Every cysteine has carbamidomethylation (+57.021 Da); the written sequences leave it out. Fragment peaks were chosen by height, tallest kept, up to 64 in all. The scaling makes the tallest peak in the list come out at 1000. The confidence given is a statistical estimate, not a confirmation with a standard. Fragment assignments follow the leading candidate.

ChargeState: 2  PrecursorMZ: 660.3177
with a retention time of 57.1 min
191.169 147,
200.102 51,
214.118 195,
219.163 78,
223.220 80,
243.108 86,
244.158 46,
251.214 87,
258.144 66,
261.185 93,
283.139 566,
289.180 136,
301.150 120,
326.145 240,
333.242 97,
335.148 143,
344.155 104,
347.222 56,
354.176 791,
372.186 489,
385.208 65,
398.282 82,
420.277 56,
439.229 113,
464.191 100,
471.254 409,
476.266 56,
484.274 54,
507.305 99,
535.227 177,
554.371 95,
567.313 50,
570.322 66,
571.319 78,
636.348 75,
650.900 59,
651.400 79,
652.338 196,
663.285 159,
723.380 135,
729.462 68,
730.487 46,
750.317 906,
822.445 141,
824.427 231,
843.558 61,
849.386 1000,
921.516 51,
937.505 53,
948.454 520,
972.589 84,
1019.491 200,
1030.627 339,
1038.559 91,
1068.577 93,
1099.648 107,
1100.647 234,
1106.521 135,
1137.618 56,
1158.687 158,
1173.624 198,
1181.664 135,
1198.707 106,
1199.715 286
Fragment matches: y2 +CR at 335.148, y3 +E at 464.191, y4 +A at 535.227, y5 +Q at 663.285, y6 +S at 750.317, y7 +V at 849.386, y8 +V at 948.454, y9 +A at 1019.491, y10 +S at 1106.521, b2 +(carb)-GL at 214.118, b3 +S at 301.150, b4 +A at 372.186, b5 +V at 471.254, b6 +V at 570.322, b3-H2O at 283.139, b4-H2O at 354.176, internal-QA at 200.102, internal-SAV at 258.144
Possible identities:
* (carb)-GLSAVVSQAECR (confidence 99%)
Molecular formula: C52H90N18O20S
Monoisotopic mass: 1318.6299 Da
Mass error: -6.9 ppm
Share of listed intensity explained: 55%
Backbone bonds with an ion: 9 of 11
Protein: Pleckstrin homology domain-containing family G member 4B (PLEKHG4B, Q96PX9)
Organism: Homo sapiens
Precursor neutral mass: 1318.621 Da

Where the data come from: The material is from Homo sapiens. The sample: strain: BT-474; material: cultured breast cancer cells; extract: full proteome, hydrophilic strong anion exchange fractionation; fraction: 4. The protease here was trypsin. These are HCD spectra.